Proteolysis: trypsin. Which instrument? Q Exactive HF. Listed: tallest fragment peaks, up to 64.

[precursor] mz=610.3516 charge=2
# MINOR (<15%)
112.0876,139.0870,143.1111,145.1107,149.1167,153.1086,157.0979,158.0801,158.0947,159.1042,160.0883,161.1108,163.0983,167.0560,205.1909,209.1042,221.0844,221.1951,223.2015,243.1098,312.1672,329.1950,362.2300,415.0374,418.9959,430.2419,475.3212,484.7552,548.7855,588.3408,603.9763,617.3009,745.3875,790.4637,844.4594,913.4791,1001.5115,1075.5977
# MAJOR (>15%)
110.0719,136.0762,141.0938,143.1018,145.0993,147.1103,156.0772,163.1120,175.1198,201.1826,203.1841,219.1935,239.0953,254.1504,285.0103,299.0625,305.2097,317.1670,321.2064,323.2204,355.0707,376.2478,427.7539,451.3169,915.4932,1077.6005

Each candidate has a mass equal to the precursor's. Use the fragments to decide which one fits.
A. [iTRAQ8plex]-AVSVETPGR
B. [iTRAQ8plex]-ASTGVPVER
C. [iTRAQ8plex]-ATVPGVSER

Which one? A, [iTRAQ8plex]-AVSVETPGR. Looking at matched b and y ions, we get 8 for A, 3 for B and 3 for C.

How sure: 98%
Identified fragments:
y1 +R 175.12
y3 +PG 329.20
y4 +T 430.24
y7 +SVE 745.39
y8 +V 844.46
b1 +[iTRAQ8plex]-A 376.25
b2 +V 475.32
b5 +SVE 790.46
y1-NH3 158.09
y3-NH3 312.17
imm R-NH3 112.09